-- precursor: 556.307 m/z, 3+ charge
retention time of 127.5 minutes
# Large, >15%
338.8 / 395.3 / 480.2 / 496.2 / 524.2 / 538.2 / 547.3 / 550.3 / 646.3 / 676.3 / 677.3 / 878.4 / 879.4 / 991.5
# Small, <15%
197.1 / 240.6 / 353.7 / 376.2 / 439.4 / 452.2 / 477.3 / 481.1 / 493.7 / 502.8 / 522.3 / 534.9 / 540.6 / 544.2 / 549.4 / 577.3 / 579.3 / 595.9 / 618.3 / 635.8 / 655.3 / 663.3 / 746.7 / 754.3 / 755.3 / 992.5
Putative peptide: (tmt)-LYAEGDIPVPHAR
Probability correct: 0.99
Molecular formula: C73[13C]4H120N19[15N]O21; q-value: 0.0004; Measured neutral mass: 1665.899 Da; Order taken from the database: L1-A3, G5-D6, P10-R13
Marked peaks: y4^2 at 240.6 | y6^2 at 338.8 | b4^2 at 353.7 | y7^2 at 395.3 | y4 at 480.2 | b7^2 at 496.2 | a3 at 549.4 | prec-H2O^3 at 550.3 | b3 at 577.3 | y5 at 579.3 | y6 at 676.3 | y6 13C at 677.3 | b6 at 878.4 | b6 13C at 879.4 | b7 at 991.5 | b7 13C at 992.5

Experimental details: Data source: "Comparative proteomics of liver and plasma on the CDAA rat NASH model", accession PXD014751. The sample derives from Rattus norvegicus. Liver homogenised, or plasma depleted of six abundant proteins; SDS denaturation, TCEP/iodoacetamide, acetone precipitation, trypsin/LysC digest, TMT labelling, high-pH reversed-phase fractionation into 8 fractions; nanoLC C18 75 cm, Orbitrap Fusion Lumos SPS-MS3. The sample: strain: Han Wistar (RjHan:WI); time: 12 weeks on diet; diet: CDAA and CSAA animals mixed in one TMT plex. Protein digestion was performed with trypsin. Precursors were fragmented using CID; instrument: Orbitrap Fusion Lumos. Low-resolution MS/MS; allow 0.5 m/z on fragment masses.